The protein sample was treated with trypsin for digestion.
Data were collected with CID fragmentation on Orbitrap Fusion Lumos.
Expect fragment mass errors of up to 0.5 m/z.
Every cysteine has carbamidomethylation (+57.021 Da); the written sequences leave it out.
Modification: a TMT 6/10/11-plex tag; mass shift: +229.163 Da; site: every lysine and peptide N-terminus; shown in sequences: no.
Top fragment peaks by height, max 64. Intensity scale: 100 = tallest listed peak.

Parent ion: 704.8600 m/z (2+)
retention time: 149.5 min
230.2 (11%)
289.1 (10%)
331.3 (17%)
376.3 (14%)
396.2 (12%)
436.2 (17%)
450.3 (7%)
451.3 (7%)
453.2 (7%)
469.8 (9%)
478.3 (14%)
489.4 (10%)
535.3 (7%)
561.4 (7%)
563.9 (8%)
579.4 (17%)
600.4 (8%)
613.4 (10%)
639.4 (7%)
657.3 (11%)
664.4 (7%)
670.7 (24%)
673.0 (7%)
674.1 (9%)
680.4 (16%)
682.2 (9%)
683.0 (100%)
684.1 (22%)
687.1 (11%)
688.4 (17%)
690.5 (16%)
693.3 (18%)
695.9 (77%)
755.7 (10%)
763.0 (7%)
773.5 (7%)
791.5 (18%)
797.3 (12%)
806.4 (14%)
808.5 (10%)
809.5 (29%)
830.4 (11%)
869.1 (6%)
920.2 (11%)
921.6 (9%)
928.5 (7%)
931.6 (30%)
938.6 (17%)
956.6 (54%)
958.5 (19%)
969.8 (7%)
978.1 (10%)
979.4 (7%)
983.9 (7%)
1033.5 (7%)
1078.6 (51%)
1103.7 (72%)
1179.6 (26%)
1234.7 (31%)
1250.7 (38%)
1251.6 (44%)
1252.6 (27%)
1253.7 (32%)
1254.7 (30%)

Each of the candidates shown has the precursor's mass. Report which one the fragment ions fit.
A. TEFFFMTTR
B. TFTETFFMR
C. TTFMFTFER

B

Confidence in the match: almost certain
What each peak is: 289.1 (y2-NH3); 331.3 (b1); 436.2 (y3-NH3); 450.3 (a2); 453.2 (y3); 478.3 (b2); 561.4 (b3-H2O); 579.4 (b3); 600.4 (y4); 680.4 (a4); 690.5 (b4-H2O); 695.9 (precursor-H2O++); 791.5 (b5-H2O); 809.5 (b5); 830.4 (y6); 928.5 (a6); 931.6 (y7); 938.6 (b6-H2O); 956.6 (b6); 1078.6 (y8); 1103.7 (b7); 1234.7 (b8)